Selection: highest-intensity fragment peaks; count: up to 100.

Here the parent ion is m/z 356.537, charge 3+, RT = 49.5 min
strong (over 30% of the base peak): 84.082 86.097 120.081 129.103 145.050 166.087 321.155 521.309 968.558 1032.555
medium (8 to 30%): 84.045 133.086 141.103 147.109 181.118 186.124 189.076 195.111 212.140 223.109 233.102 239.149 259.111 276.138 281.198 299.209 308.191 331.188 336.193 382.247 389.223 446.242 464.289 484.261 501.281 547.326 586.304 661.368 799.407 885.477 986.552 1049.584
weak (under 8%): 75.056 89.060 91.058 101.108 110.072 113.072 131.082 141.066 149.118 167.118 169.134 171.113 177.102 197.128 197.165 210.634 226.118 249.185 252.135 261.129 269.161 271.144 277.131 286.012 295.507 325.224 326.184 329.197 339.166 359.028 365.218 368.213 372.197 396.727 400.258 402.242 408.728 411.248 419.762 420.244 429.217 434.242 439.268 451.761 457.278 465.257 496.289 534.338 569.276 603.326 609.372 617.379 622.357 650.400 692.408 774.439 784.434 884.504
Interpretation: KM(ox)LGTGKLGF - secure, 99%
Modified residues: oxidation on M2 | Calculated mass: 1066.5845 Da | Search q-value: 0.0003 | Neutral mass: 1066.589 Da
Fragment assignments: 84.082 = immonium K-NH3, 86.097 = immonium L/I, 101.108 = a1, 120.081 = immonium F, 166.087 = y1, 212.140 = b2-CH4SO, 223.109 = y2, 259.111 = b2-NH3, 276.138 = b2, 299.209 = int. GKL, 325.224 = b3-CH4SO, 331.188 = y7-H2O++, 336.193 = y3, 372.197 = b3-NH3, 382.247 = b4-CH4SO, 389.223 = b3, 400.258 = int. TGKL, 429.217 = b4-NH3, 446.242 = b4, 451.761 = b9++, 464.289 = y4, 521.309 = y5, 586.304 = b6-H2O, 622.357 = y6, 661.368 = y7-H2O, 884.504 = b9-H2O

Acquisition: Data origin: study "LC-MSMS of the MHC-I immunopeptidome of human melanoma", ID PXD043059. The material is from Homo sapiens. Sample conditions: extract: MHC class I immunoprecipitated peptides. There was no protease digestion in this experiment. Tandem mass spectra were obtained on orbitrap.